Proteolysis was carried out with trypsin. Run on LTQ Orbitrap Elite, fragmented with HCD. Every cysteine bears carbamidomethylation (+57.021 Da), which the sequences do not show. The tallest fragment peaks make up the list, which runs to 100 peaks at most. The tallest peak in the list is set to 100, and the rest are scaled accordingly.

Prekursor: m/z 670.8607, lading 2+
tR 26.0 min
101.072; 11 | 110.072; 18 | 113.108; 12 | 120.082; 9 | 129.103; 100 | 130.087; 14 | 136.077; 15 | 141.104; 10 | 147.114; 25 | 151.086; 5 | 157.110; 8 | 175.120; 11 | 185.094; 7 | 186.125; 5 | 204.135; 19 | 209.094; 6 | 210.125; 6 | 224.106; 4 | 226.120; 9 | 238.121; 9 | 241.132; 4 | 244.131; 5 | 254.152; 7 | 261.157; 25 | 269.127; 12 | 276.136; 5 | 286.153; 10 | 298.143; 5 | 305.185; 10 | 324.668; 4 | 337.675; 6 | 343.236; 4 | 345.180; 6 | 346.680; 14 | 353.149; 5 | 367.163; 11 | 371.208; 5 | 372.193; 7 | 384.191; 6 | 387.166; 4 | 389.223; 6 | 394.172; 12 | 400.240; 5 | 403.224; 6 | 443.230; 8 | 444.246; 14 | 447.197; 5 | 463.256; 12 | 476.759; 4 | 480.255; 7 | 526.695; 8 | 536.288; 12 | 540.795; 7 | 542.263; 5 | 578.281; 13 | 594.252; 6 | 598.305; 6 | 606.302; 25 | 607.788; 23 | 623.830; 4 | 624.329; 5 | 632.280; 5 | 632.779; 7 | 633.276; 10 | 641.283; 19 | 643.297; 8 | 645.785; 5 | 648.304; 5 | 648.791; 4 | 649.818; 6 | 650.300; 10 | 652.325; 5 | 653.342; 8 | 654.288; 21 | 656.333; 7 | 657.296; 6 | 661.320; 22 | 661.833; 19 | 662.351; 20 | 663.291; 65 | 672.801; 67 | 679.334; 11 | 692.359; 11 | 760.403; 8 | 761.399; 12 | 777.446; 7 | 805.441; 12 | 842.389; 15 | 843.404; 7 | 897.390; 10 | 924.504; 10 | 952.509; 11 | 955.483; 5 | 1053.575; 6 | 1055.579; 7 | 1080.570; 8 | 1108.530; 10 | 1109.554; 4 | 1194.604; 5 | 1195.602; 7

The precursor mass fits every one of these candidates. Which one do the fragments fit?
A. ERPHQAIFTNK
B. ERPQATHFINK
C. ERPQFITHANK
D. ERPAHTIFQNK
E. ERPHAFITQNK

D, ERPAHTIFQNK.

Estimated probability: 0.95
Assignments: imm(Q) = 101.072, imm(H) = 110.072, imm(F) = 120.082, y1-H2O = 129.103, y1-NH3 = 130.087, y1 = 147.114, y2-NH3 = 244.131, y2 = 261.157, b2-NH3 = 269.127, b2 = 286.153, b6-H2O++ = 337.675, b6++ = 346.680, y3-H2O = 371.208, y3-NH3 = 372.193, y3 = 389.223, b7++ = 403.224, y7++ = 444.246, b8++ = 476.759, y4 = 536.288, b9++ = 540.795, p-NH3++ = 662.351, b6 = 692.359, a7 = 777.446, b7 = 805.441, b8 = 952.509, y9 = 1055.579, b9 = 1080.570, b10 = 1194.604, b10 iso1 = 1195.602